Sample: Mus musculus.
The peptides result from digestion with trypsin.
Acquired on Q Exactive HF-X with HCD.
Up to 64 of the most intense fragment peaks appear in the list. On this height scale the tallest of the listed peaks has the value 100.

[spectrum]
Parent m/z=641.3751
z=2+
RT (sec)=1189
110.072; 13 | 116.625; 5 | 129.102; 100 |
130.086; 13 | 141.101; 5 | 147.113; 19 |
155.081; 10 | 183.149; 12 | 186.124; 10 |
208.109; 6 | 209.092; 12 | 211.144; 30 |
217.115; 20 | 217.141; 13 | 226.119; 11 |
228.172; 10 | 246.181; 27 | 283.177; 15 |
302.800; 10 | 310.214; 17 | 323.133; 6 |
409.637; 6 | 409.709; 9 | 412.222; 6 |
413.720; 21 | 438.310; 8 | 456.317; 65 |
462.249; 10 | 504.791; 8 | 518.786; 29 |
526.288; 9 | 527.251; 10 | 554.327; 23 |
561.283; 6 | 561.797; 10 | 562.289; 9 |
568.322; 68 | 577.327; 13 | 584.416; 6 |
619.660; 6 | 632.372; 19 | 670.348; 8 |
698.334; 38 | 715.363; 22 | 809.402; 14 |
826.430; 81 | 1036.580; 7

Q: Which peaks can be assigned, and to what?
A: 147.113 y1, 246.181 y2, 456.317 y4, 584.416 y5, 561.283 b5, 698.334 b6, 826.430 b7, 413.720 b7++, 462.249 b8++, 1036.580 b9, 518.786 b9++, 568.322 b10++, 129.102 y1-H2O, 130.086 y1-NH3, 228.172 y2-H2O, 438.310 y4-H2O, 809.402 b7-NH3, 632.372 prec-H2O++, 183.149 internal PL-CO, 211.144 internal PL, 310.214 internal PLV, 110.072 immonium H

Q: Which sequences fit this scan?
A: AGREFHKPLVK
Confidence in the match: 99%

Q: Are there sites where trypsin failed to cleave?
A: 1: after R3.

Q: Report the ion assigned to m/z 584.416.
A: Identity of m/z 584.416: y5 - the last 5 residues (KPLVK), charge 1+.